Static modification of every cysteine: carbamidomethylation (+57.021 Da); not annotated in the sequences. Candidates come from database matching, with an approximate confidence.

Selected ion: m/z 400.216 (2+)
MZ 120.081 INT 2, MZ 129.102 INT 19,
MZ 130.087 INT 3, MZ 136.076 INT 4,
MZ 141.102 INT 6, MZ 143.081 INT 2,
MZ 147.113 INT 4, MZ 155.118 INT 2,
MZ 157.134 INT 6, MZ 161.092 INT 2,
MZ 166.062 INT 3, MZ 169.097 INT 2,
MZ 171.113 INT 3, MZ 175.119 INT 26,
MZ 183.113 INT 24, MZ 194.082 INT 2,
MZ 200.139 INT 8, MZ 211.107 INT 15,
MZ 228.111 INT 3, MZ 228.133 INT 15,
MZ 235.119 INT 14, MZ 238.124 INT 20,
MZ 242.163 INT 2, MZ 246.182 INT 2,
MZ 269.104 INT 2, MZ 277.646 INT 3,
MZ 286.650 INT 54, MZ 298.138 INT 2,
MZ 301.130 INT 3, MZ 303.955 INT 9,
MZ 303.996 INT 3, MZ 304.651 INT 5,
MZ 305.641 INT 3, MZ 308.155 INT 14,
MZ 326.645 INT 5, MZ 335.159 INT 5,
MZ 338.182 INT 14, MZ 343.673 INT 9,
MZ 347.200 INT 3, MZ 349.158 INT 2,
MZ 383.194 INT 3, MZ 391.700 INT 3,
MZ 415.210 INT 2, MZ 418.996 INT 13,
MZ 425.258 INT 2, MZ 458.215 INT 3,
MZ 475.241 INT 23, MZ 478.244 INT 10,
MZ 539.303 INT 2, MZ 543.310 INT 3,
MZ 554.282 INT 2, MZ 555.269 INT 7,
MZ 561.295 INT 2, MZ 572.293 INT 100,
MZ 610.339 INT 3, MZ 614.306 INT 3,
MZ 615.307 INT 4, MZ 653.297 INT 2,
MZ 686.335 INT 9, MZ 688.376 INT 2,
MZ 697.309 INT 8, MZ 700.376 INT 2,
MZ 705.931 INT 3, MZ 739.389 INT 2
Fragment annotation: 175.12 (y1 +R), 347.20 (y3 +TA), 478.24 (y4 +M), 615.31 (y5 +H), 308.16 (y5 2+), 686.34 (y6 +A), 343.67 (y6 2+), 554.28 (b5), 277.65 (b5 2+), 335.16 (y6-NH3 2+), 157.13 (a2), 391.70 (precursor-NH3 2+)
Peptide: LAHMTAR
Assignment confidence: 0.99
Molecular formula: C33H58N12O9S; Monoisotopic mass: 798.4170 Da; Share of listed intensity explained: 18%; Bond coverage: 6 of 6; Source protein: Mesoderm induction early response protein 1 (MIER1, Q8N108); Measured neutral mass: 798.417 Da; Order not shown by the fragments: none

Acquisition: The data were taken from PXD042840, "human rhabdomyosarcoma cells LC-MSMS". The origin of the sample is Homo sapiens. The sample: run type: blank. Digestion protease: trypsin. Acquisition: HCD on Q Exactive HF.